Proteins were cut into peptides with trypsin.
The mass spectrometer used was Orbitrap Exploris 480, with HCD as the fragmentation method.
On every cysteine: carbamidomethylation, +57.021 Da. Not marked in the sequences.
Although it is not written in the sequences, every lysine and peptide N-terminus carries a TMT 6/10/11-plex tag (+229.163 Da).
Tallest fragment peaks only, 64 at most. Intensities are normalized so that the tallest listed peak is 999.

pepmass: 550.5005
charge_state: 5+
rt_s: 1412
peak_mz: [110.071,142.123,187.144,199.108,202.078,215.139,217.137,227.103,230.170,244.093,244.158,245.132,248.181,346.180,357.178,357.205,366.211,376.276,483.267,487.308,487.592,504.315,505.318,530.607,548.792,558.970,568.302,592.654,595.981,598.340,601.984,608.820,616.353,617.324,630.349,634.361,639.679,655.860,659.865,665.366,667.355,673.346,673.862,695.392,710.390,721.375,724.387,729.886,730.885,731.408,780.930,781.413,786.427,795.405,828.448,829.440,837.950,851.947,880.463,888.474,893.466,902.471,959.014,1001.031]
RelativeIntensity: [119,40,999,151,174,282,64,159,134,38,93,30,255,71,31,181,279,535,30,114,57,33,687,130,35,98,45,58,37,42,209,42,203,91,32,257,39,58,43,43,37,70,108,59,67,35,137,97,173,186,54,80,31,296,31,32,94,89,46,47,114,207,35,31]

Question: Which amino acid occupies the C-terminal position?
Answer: K, that is, lysine.

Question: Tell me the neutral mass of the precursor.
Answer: Take the m/z, subtract 1.00728, multiply what remains by 5, and you get 2747.466 Da.

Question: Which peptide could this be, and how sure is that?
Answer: TIMLNHGSVQHLNELTPEEK [99%]

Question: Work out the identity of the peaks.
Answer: imm(H) 110.07 | internal LT-CO 187.14 | internal TP 199.11 | internal LT 215.14 | internal IM-CO 217.14 | internal PE 227.10 | tag ion 230.17 | internal NE 244.09 | y_2-H2O²⁺ 244.16 | internal IM 245.13 | internal LNE 357.18 | y_4-H2O²⁺ 357.21 | y_4²⁺ 366.21 | y_1 376.28 | y_2-H2O 487.31 | y_2 505.32 | b_13³⁺ 558.97 | b_14³⁺ 601.98 | y_3-H2O 616.35 | y_3 634.36 | b_15³⁺ 639.68 | b_10²⁺ 655.86 | b_11²⁺ 724.39 | y_4 731.41 | b_12²⁺ 780.93 | b_13-NH3²⁺ 829.44 | b_13²⁺ 837.95 | b_14-H2O²⁺ 893.47 | b_14²⁺ 902.47 | b_15²⁺ 959.01 | b_16-NH3²⁺ 1001.03